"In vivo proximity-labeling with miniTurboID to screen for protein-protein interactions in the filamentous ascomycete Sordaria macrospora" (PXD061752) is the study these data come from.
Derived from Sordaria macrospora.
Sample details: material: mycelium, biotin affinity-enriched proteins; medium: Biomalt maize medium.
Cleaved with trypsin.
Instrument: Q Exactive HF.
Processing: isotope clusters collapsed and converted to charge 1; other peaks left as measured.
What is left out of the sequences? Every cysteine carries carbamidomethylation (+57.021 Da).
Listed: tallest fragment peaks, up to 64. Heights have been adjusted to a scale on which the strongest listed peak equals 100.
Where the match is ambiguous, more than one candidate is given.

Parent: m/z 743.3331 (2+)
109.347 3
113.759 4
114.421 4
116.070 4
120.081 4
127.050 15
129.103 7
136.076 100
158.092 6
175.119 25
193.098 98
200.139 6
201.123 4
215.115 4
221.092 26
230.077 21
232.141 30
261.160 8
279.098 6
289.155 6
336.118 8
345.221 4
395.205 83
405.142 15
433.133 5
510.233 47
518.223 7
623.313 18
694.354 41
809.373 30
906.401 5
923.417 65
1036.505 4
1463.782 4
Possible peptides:
1) GYDNLNDAIDYGR (confidence 0.99)
Chemical formula: C63H92N18O24; Monoisotopic mass: 1484.6532 Da; Bond coverage: 11 of 12; Protein match: Luciferase-like domain-containing protein (SMACR_04110, A0A8S8ZDT1); Protein positions: 340-352; Organism: Sordaria macrospora; Precursor neutral mass: 1484.652 Da
Peak assignments:
109.347 3 n/a
113.759 4 n/a
114.421 4 n/a
116.070 4 n/a
120.081 4 n/a
127.050 15 n/a
129.103 7 n/a
136.076 100 imm Y
158.092 6 y1-17
175.119 25 y1
193.098 98 a2
200.139 6 n/a
201.123 4 n/a
215.115 4 y2-17
221.092 26 b2
230.077 21 internal-DN
232.141 30 y2
261.160 8 n/a
279.098 6 internal-YD
289.155 6 n/a
336.118 8 b3
345.221 4 n/a
395.205 83 y3
405.142 15 n/a
433.133 5 b4-17
510.233 47 y4
518.223 7 n/a
623.313 18 y5
694.354 41 y6
809.373 30 y7
906.401 5 y8-17
923.417 65 y8
1036.505 4 y9
1463.782 4 n/a